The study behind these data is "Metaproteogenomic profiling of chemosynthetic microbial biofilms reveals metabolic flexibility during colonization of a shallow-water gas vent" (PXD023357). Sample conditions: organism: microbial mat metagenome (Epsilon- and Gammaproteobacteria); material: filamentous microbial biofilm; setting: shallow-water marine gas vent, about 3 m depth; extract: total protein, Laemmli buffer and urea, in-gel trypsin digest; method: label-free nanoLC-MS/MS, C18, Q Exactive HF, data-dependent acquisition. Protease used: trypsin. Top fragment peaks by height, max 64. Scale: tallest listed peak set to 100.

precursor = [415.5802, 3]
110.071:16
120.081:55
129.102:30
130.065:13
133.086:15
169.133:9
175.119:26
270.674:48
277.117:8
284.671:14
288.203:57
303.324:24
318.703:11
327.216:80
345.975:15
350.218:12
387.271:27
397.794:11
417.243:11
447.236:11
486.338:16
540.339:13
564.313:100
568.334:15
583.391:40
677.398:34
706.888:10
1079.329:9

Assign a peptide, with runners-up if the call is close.
RKPWIFELR
Confidence: firm, 99%

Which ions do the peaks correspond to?
175.119: y1
288.203: y2
417.243: y3
564.313: y4
677.398: y5
568.334: b4
284.671: b4 2+
540.339: a4
277.117: internal FE
447.236: internal WIF
120.081: immonium F

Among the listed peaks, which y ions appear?
y1, y2, y3, y4 and y5.

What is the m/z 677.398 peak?
Ion y5 is the peak at m/z 677.398: the last 5 residues (IFELR), charge 1+.